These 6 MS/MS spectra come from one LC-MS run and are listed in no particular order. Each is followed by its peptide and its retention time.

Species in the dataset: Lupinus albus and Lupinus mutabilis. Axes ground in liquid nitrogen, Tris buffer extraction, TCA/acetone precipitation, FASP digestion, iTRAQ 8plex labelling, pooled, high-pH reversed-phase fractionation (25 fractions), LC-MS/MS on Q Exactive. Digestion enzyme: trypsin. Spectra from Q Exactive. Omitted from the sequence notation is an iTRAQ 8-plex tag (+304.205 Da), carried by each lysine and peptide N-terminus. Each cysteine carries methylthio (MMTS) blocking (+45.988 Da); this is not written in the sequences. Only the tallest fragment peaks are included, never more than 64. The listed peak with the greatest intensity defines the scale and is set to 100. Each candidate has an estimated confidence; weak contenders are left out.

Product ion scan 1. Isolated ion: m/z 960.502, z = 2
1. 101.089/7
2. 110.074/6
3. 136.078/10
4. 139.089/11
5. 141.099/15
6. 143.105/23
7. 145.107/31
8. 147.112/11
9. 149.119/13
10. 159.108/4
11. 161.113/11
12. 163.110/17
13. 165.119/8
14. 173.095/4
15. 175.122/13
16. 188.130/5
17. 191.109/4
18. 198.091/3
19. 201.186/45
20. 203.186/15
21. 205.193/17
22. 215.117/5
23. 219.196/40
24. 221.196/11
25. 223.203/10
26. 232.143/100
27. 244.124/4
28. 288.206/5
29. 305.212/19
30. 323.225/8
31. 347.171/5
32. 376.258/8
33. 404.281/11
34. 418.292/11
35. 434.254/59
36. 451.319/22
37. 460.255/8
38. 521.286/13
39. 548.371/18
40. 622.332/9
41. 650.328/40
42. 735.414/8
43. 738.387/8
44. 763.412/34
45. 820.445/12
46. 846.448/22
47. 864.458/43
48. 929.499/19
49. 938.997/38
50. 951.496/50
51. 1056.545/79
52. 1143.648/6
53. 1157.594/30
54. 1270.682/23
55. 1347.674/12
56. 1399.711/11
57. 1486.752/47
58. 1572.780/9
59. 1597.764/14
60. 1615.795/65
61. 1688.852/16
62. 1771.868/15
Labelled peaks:
232.143 y2+
1056.545 y10+
434.254 b1+
951.496 parent-H2O++
1486.752 y14+
864.458 b5+
650.328 b3+
763.412 b4+
1157.594 y11+
1270.682 y12+
846.448 b5-H2O+
305.212 intact tag
1688.852 b13+
521.286 b2+
175.122 y1+
1347.674 b10+
1399.711 y13+
622.332 a3+
460.255 y4+
215.117 y2-NH3+
347.171 y3+
Interpretation: ESELTPSNANILDGR (prob. 99%)
Eluted at 76.6 min

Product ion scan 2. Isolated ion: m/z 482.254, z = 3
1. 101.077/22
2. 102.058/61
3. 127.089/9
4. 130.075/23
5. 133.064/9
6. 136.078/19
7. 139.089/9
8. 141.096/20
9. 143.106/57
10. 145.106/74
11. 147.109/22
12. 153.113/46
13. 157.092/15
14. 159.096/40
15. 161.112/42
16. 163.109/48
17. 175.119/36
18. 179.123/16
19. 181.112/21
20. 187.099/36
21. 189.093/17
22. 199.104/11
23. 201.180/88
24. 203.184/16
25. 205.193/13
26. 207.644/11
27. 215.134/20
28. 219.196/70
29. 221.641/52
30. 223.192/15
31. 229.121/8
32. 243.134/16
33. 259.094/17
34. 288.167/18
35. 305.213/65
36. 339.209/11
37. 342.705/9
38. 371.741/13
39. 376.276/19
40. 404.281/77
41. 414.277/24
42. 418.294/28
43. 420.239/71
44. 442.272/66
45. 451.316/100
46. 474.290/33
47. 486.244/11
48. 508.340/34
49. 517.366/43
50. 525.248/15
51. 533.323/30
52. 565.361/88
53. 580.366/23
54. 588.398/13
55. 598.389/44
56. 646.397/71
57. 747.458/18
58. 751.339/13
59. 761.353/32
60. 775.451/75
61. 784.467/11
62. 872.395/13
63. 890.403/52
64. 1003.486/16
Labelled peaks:
442.272 b1+
305.213 intact tag
890.403 y7+
221.641 b1++
175.119 y1+
474.290 y3+
761.353 y6+
414.277 a1+
1003.486 y8+
872.395 y7-H2O+
486.244 b6++
342.705 b3++
Interpretation: HIEDGDLWR (prob. 98%)
Eluted at 51.3 min

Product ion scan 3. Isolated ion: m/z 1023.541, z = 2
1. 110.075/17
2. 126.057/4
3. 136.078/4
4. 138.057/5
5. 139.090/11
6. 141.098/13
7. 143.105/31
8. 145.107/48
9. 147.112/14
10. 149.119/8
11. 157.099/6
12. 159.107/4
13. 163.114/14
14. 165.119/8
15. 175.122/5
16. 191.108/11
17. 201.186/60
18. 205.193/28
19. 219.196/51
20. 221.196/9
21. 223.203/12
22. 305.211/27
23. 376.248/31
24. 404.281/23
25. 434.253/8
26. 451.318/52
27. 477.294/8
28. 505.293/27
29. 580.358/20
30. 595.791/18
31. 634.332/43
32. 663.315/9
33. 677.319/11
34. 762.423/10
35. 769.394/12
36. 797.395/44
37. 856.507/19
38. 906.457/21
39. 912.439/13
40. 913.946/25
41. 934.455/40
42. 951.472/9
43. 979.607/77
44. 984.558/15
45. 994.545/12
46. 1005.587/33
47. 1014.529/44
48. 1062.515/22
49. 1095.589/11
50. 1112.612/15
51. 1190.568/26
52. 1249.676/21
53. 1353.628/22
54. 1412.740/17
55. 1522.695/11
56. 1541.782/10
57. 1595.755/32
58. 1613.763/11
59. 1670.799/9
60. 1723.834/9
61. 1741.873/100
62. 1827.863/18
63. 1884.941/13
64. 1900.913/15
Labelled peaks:
451.318 y1+
797.395 b4+
1014.529 parent-H2O++
634.332 b3+
934.455 b5+
1595.755 b10+
376.248 b1+
505.293 b2+
305.211 intact tag
1190.568 b7+
1062.515 b6+
1353.628 b8+
906.457 a5+
1249.676 y7+
580.358 y2+
856.507 y4+
595.791 b7++
1412.740 y8+
1112.612 y6+
984.558 y5+
677.319 b8++
1095.589 y6-NH3+
1541.782 y9+
477.294 a2+
Interpretation: AEEYHQQYLEK (prob. 99%)
Eluted at 40.6 min

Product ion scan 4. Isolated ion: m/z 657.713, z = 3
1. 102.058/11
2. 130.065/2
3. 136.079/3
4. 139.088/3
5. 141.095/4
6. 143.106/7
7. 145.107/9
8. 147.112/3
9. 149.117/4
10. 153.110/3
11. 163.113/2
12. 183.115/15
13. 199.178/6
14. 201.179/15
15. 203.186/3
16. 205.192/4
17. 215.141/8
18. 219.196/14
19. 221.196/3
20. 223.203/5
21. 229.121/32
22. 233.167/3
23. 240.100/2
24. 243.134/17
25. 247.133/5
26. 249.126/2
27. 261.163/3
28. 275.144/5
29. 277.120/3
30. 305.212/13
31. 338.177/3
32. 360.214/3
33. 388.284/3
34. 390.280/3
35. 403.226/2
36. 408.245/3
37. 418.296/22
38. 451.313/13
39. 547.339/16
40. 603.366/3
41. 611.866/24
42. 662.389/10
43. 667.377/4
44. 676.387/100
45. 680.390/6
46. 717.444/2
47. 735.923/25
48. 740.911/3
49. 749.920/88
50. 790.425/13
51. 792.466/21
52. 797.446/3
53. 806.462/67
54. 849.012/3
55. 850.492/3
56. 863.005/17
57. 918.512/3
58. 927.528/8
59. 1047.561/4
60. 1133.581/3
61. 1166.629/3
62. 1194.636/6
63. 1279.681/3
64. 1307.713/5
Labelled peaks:
676.387 b6++
749.920 b7++
806.462 b8++
229.121 y2-H2O+
611.866 b5++
418.296 b1+
863.005 b9++
243.134 int(LE)
547.339 b2+
305.212 intact tag
790.425 b4+
927.528 b10++
667.377 b6-H2O++
277.120 int(EF)
360.214 y3+
740.911 b7-H2O++
Interpretation: LEQDKEFLLEV (prob. 99%)
Eluted at 133.1 min

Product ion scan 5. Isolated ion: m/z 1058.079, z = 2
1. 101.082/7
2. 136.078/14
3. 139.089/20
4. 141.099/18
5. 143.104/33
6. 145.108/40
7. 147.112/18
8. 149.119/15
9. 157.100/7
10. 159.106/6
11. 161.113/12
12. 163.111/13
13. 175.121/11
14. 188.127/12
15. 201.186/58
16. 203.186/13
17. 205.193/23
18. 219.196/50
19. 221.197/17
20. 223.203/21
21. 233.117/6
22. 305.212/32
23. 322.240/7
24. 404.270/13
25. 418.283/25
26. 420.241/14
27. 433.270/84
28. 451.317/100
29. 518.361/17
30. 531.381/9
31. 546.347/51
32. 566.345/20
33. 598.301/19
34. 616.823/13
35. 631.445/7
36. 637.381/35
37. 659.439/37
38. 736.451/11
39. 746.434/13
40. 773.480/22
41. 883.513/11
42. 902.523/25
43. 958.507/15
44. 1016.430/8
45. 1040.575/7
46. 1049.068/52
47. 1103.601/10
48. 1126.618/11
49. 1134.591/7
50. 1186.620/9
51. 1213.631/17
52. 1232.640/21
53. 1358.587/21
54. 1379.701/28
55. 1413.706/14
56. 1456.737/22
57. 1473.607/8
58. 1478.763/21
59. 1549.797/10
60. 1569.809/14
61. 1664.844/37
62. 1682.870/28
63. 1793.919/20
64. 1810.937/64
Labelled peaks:
451.317 y1+
433.270 b1+
1049.068 parent-H2O++
546.347 b2+
659.439 b3+
1664.844 b12+
637.381 y3+
305.212 intact tag
1682.870 y12+
1379.701 b9+
902.523 b5+
1456.737 y10+
773.480 b4+
1232.640 b8+
1478.763 b10+
566.345 y2+
518.361 a2+
1213.631 y8+
1569.809 y11+
883.513 y5+
736.451 y4+
1126.618 y7+
1549.797 b11+
1103.601 b7+
631.445 a3+
Interpretation: QLLNESNEFVADK (prob. 99%)
Eluted at 90.0 min

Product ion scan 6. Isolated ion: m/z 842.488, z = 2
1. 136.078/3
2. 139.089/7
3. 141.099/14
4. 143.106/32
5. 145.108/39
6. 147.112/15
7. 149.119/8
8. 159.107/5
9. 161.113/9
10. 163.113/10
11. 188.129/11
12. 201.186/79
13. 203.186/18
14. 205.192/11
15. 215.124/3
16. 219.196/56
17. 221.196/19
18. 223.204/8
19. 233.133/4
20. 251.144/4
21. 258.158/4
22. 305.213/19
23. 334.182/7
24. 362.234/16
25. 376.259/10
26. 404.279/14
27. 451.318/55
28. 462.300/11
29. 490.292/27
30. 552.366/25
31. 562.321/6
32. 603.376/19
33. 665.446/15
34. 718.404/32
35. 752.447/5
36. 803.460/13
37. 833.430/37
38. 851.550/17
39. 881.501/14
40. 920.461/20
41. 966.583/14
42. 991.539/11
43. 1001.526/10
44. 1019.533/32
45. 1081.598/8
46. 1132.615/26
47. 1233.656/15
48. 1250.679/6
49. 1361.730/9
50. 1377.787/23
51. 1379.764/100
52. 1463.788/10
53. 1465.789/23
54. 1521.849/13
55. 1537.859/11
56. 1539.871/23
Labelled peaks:
451.318 y1+
833.430 b6+
718.404 b5+
1019.533 b8+
490.292 b3+
1132.615 b9+
552.366 y2+
920.461 b7+
305.213 intact tag
603.376 b4+
851.550 y5+
362.234 b1+
665.446 y3+
1233.656 b10+
966.583 y6+
462.300 a3+
991.539 a8+
1001.526 b8-H2O+
1081.598 y7+
Interpretation: GGAIDDSVITK (prob. 99%)
Eluted at 52.6 min